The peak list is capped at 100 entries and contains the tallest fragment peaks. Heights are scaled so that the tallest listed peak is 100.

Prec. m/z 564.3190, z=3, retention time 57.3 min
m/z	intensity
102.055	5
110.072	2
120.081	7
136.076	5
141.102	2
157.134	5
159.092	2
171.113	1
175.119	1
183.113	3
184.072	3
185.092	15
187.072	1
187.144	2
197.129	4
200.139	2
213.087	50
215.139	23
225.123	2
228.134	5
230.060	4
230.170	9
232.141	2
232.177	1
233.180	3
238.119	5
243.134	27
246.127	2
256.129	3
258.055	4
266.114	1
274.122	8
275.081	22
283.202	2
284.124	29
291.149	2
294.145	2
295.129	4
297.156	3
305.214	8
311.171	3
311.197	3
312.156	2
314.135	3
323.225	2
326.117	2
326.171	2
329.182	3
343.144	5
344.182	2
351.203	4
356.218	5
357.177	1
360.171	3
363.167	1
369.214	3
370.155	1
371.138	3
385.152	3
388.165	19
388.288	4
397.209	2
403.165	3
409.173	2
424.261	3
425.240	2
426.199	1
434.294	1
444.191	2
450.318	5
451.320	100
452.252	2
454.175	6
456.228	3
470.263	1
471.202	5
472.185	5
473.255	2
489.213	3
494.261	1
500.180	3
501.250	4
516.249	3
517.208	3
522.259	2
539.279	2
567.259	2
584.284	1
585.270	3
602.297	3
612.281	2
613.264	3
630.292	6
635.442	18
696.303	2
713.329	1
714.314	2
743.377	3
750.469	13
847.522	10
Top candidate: LEIC(cam)NLTPDALK(tmtpro) (prob. 0.99)
Modified residues: carbamidomethylation on C4 and a TMTpro tag on K12; Calculated mass: 1689.9296 Da; Organism: Homo sapiens; Precursor neutral mass: 1689.935 Da; Residues whose order the peaks leave open: L1-E2, A10-L11
Marked peaks: 102.06 is imm. E, 215.14 is a2, 225.12 is b2-H2O, 243.13 is b2, 284.12 is internal-PDA, 305.21 is cleaved tag, 311.17 is internal-NLT-H2O, 314.14 is internal-TPD, 329.18 is internal-NLT, 356.22 is b3, 385.15 is internal-EIC(cam)-H2O, 388.17 is internal-IC(cam)N, 397.21 is internal-PDAL, 403.17 is internal-EIC(cam), 424.26 is y5++, 434.29 is y1-NH3, 451.32 is y1, 489.21 is internal-C(cam)NLT, 501.25 is internal-IC(cam)NL, 516.25 is b4, 517.21 is internal-EIC(cam)N, 602.30 is a5, 612.28 is b5-H2O, 613.26 is b5-NH3, 630.29 is b5, 635.44 is y3, 743.38 is b6, 750.47 is y4, 847.52 is y5

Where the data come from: Material from Homo sapiens was analysed. The sample: strain: PC3; fraction: 7. The peptides result from digestion with trypsin. Peptides were fragmented with HCD and the spectra were recorded on Q Exactive.